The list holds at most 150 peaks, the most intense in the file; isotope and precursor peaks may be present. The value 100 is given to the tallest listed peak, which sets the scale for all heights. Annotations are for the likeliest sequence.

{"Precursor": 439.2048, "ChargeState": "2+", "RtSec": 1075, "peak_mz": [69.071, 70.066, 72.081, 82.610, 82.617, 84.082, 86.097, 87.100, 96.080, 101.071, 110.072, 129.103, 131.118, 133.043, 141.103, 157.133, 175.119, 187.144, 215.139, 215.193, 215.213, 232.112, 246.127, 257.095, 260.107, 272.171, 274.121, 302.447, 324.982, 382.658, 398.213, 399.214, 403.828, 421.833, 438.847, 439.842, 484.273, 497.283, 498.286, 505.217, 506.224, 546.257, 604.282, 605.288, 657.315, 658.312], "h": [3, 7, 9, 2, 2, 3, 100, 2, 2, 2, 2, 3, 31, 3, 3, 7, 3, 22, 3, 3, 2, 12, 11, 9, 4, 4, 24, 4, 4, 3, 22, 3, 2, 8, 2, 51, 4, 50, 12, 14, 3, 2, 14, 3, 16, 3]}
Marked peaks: 86.097 = imm(L/I) | 274.121 = b2 | 604.282 = y5 | 505.217 = y4 | 232.112 = internal C[Carbamidomethyl]V-CO | 246.127 = a2 | 72.081 = imm(V) | 70.066 = imm(P) | 260.107 = internal C[Carbamidomethyl]V | 605.288 = y5 M+1 | 382.658 = y6^2 | 133.043 = imm(C(cam)) | 506.224 = y4 M+1 | 175.119 = y1 | 87.100 = imm(L/I) M+1
Proposed sequence: IC[Carbamidomethyl]VGC[Carbamidomethyl]P[Oxidation]R
Match confidence: about even, 40%
Alternative assignments: none close
Precursor neutral mass: 876.395 Da

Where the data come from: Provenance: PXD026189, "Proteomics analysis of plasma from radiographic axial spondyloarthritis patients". Origin (species): Homo sapiens. Proteins were digested with trypsin. Instrument: Q Exactive HF.